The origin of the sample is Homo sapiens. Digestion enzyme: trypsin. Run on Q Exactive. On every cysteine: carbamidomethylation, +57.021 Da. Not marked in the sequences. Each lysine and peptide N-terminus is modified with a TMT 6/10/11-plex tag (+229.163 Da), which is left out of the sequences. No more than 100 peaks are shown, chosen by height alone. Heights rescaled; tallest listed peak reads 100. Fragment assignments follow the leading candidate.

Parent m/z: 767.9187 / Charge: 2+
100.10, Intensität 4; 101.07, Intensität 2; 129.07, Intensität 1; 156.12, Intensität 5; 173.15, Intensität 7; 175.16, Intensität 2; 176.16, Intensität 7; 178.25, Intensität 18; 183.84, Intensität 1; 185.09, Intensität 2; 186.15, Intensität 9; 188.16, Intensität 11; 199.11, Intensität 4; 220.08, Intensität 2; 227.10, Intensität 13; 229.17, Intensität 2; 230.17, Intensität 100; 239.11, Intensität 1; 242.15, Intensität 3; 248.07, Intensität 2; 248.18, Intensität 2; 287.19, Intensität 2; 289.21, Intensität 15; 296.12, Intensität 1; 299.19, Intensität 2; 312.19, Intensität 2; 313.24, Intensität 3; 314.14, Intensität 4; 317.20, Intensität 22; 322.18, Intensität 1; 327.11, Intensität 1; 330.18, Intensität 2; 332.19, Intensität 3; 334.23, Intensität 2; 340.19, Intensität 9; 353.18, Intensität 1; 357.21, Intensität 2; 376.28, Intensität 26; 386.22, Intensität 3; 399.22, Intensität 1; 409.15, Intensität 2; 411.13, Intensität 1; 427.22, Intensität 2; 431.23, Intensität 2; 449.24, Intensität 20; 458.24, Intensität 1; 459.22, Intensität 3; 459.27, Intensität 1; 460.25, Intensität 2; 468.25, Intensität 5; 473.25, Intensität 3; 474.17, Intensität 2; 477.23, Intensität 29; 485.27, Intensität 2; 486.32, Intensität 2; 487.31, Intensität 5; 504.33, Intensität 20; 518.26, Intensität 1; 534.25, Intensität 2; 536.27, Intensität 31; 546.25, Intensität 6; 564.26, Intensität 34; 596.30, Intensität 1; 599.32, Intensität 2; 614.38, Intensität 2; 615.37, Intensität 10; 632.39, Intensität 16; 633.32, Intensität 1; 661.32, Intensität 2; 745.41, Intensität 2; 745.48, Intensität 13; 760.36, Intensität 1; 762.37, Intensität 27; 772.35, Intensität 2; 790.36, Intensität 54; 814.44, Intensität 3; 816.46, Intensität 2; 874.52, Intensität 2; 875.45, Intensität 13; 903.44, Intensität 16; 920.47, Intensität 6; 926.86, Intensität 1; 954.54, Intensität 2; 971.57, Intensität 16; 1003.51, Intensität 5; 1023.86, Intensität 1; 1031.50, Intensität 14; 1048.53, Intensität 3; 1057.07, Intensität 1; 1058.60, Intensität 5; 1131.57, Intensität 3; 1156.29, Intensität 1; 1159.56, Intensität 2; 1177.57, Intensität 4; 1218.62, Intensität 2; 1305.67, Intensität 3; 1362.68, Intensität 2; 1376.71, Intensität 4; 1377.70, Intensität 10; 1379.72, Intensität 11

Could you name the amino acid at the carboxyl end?
Residue: lysine (K).

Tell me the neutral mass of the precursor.
Applying (m/z − 1.00728) × 2 yields 1533.823 Da.

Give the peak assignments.
376.28 (y1+), 504.33 (y2+), 632.39 (y3+), 745.48 (y4+), 874.52 (y5+), 971.57 (y6+), 1058.60 (y7+), 1218.62 (y8+), 317.20 (b1+), 477.23 (b2+), 564.26 (b3+), 661.32 (b4+), 790.36 (b5+), 903.44 (b6+), 1031.50 (b7+), 1159.56 (b8+), 486.32 (y2-H2O+), 487.31 (y2-NH3+), 614.38 (y3-H2O+), 615.37 (y3-NH3+), 954.54 (y6-NH3+), 459.22 (b2-H2O+), 546.25 (b3-H2O+), 772.35 (b5-H2O+), 289.21 (a1+), 449.24 (a2+), 536.27 (a3+), 633.32 (a4+), 762.37 (a5+), 875.45 (a6+), 1003.51 (a7+), 1131.57 (a8+), 185.09 (internal SP), 199.11 (internal PE-CO), 220.08 (internal CS-CO), 227.10 (internal PE), 242.15 (internal LQ), 248.07 (internal CS), 296.12 (internal SPE-H2O), 314.14 (internal SPE), 322.18 (internal PEL-H2O), 340.19 (internal PEL), 427.22 (internal SPEL), 468.25 (internal PELQ), 474.17 (internal CSPE), 596.30 (internal PELQQ), 101.07 (imm(Q)), 230.17 (cleaved tag)

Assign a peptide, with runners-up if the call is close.
SCSPELQQK
Estimated confidence: 99%
Other possibilities: nothing close

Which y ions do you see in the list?
y1, y2, y3, y4, y5, y6, y7 and y8.